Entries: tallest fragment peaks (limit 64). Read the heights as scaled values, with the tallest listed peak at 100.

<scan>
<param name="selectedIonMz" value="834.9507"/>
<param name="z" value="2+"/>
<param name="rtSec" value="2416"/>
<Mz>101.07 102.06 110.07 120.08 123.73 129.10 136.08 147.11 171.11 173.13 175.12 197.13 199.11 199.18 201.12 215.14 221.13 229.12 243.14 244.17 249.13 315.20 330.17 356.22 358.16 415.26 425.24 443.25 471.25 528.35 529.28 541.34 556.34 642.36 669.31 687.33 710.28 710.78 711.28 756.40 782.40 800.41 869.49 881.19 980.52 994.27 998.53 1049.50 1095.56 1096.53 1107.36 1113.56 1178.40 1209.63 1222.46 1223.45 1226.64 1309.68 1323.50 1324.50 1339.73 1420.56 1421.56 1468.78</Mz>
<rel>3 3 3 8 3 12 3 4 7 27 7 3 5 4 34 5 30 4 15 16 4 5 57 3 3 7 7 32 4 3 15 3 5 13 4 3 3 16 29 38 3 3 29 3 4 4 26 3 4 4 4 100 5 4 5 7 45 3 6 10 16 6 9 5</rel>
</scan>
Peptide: SLELIDELNIN(-nh3)GTVR [0.70]; else something else [0.30]
Fragment ions: 102.06 is imm. E, 173.13 is a2, 175.12 is y1, 201.12 is b2, 215.14 is int LE-28, 229.12 is int ID, 243.14 is int LE, 330.17 is b3, 356.22 is int LEL, 358.16 is int IDE, 415.26 is a4, 425.24 is b4-18, 443.25 is b4, 471.25 is int ELID, 529.28 is y5, 556.34 is b5, 642.36 is y6, 756.40 is y7, 782.40 is b7-18, 800.41 is b7, 869.49 is y8, 980.52 is y9-18, 998.53 is y9, 1095.56 is y10-18, 1096.53 is y10-17, 1113.56 is y10, 1226.64 is y11, 1339.73 is y12, 1468.78 is y13

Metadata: Species in the dataset: Nitratidesulfovibrio vulgaris str. Hildenborough and Methanococcus maripaludis S2. Conditions of this sample: material: whole cells; medium: CCMA medium, anaerobic, 37 °C; time: stationary phase. The proteins had been digested by trypsin. The measurements used Orbitrap Exploris 480 as the mass spectrometer and HCD for fragmentation.